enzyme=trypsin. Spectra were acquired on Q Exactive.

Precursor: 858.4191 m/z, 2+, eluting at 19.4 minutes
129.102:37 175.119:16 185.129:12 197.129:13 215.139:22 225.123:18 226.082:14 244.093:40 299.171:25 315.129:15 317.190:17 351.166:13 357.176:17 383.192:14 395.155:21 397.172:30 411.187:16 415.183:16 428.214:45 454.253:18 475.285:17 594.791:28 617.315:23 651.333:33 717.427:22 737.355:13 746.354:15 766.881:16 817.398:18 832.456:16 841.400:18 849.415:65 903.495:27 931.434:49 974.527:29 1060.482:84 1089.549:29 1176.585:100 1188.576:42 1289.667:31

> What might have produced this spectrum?
- ELGDLKENAEYHAAR - secure

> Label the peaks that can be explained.
175.119 = y1 | 215.139 = a2 | 225.123 = b2-H2O | 226.082 = int(EN-H2O) | 244.093 = int(EN) | 315.129 = int(ENA) | 317.190 = y3 | 397.172 = b4-H2O | 415.183 = b4 | 454.253 = y4 | 594.791 = y10^2 | 617.315 = y5 | 651.333 = y11^2 | 737.355 = y13^2 | 746.354 = y6 | 817.398 = y7 | 849.415 = parent-H2O^2 | 931.434 = y8 | 1060.482 = y9 | 1188.576 = y10

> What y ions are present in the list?
y1, y3, y4, y5, y6, y7, y8, y9, y10, y11 and y13.

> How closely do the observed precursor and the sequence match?
Since the calculated m/z is 858.4210, the error works out to -2.2 ppm.